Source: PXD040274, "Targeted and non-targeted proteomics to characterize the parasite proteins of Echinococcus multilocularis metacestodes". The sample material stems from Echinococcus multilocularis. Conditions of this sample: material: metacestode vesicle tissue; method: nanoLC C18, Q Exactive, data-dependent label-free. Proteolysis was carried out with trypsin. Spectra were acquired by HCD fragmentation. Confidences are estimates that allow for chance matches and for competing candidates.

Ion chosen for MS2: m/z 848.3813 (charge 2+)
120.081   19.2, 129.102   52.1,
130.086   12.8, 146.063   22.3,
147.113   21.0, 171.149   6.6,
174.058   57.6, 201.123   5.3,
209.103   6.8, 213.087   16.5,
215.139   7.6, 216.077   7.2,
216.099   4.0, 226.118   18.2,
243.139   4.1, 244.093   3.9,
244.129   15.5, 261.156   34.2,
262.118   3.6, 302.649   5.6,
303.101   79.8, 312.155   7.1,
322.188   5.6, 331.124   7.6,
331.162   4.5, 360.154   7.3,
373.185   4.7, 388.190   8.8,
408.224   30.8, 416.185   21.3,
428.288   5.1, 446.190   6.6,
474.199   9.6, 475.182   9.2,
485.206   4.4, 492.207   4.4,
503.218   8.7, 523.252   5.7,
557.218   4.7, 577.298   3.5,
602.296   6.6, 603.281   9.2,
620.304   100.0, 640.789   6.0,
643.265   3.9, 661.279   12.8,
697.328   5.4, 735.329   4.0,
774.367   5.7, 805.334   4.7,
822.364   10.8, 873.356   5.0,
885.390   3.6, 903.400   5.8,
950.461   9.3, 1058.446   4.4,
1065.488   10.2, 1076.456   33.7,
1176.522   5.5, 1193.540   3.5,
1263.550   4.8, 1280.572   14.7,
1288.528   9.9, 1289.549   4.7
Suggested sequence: (ac)-MELSQDKSDPDFNK
Confidence: very high
Alternative assignments: nothing close
PTMs: acetylation on the N-terminus
Calculated mass: 1694.7458 Da
Precursor error: +1.3 ppm
Share of listed intensity explained: 84%
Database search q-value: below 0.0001
Protein: Carboxymethylenebutenolidase homolog (EmuJ_000517350, A0A068XZM5)
Residues: 1-14
Protein's organism: Echinococcus multilocularis
What each peak is:
120.081   19.2 (Imm-F), 129.102   52.1 (y1-H2O),
130.086   12.8 (y1-NH3), 146.063   22.3 (a1),
147.113   21.0 (y1), 171.149   6.6 (unknown),
174.058   57.6 (b1), 201.123   5.3 (int LS),
209.103   6.8 (unknown), 213.087   16.5 (int DP),
215.139   7.6 (unknown), 216.077   7.2 (unknown),
216.099   4.0 (int SQ), 226.118   18.2 (unknown),
243.139   4.1 (unknown), 244.093   3.9 (int QD),
244.129   15.5 (y2-NH3), 261.156   34.2 (y2),
262.118   3.6 (int FN), 302.649   5.6 (unknown),
303.101   79.8 (b2), 312.155   7.1 (unknown),
322.188   5.6 (unknown), 331.124   7.6 (int SQD),
331.162   4.5 (int DKS), 360.154   7.3 (int PDF),
373.185   4.7 (unknown), 388.190   8.8 (a3),
408.224   30.8 (y3), 416.185   21.3 (b3),
428.288   5.1 (unknown), 446.190   6.6 (int DKSD),
474.199   9.6 (int PDFN), 475.182   9.2 (int DPDF),
485.206   4.4 (b4-H2O), 492.207   4.4 (unknown),
503.218   8.7 (b4), 523.252   5.7 (y4),
557.218   4.7 (unknown), 577.298   3.5 (unknown),
602.296   6.6 (y5-H2O), 603.281   9.2 (y5-NH3),
620.304   100.0 (y5), 640.789   6.0 (y11 2+),
643.265   3.9 (unknown), 661.279   12.8 (unknown),
697.328   5.4 (y12 2+), 735.329   4.0 (y6),
774.367   5.7 (unknown), 805.334   4.7 (y7-NH3),
822.364   10.8 (y7), 873.356   5.0 (unknown),
885.390   3.6 (unknown), 903.400   5.8 (unknown),
950.461   9.3 (y8), 1058.446   4.4 (b9-H2O),
1065.488   10.2 (y9), 1076.456   33.7 (b9),
1176.522   5.5 (y10-NH3), 1193.540   3.5 (y10),
1263.550   4.8 (y11-NH3), 1280.572   14.7 (y11),
1288.528   9.9 (b11), 1289.549   4.7 (unknown)